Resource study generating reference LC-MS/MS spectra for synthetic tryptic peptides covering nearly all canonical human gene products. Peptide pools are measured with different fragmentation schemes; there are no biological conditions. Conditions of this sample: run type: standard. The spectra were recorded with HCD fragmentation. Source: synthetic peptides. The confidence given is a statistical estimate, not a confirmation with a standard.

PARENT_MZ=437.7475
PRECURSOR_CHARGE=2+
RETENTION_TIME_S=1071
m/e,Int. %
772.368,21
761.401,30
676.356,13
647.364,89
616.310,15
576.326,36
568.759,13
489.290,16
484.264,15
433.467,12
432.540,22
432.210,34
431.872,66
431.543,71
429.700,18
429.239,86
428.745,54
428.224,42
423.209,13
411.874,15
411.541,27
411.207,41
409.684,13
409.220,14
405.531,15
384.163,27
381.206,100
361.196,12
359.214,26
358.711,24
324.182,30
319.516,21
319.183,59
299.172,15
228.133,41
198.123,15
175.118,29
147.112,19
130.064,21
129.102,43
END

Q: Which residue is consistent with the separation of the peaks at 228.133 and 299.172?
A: Peak-to-peak difference 71.039; matches alanine (A), residue mass 71.037.

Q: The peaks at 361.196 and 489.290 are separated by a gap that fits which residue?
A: Observed 128.094, residue mass 128.095, matched to lysine (K).

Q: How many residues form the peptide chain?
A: Peptide length = 7 residues.

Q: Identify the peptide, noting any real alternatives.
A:
1) INASKWR [0.99]

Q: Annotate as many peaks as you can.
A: y6^2 at 381.206; y5 at 647.364; parent-17^2 at 429.239; parent-18^2 at 428.745; b2 at 228.133; y4 at 576.326; y5^2 at 324.182; y6 at 761.401; y1 at 175.118; y3 at 489.290; b3 at 299.172; y2 at 361.196

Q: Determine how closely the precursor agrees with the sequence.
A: The calculated m/z comes out at 437.7483, for an error of -1.9 ppm.

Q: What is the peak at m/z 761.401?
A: The ion y6 accounts for m/z 761.401: the last 6 residues (NASKWR), charge 1+.